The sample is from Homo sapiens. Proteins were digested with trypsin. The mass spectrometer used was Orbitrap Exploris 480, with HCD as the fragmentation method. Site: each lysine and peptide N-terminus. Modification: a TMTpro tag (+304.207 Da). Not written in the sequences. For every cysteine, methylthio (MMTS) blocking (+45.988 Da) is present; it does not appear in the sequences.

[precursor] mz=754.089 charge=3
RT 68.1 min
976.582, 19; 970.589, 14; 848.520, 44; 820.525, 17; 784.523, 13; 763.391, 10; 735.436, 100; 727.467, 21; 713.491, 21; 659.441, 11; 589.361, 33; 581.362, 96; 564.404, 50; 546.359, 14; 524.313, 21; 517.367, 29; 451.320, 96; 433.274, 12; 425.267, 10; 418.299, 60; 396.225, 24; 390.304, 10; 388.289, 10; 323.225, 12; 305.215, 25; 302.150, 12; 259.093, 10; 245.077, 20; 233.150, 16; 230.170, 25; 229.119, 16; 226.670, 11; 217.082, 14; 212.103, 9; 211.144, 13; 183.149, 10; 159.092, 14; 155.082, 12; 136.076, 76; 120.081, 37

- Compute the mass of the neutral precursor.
  The m/z less the proton mass (1.00728), all multiplied by 3, is 2259.245 Da.

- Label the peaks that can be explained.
  136.076 (immonium Y), 155.082 (int PG), 217.082 (int DE-CO), 229.119 (int LD), 245.077 (int DE), 259.093 (int EE), 305.215 (cleaved tag), 390.304 (a1), 396.225 (int PGLQ), 418.299 (b1), 451.320 (y1), 564.404 (y2), 581.362 (b2), 727.467 (y3), 735.436 (b4), 820.525 (a5), 848.520 (b5), 976.582 (b6)

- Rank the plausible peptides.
  LYPGLQALDEEYLK
Chance of being right: 99%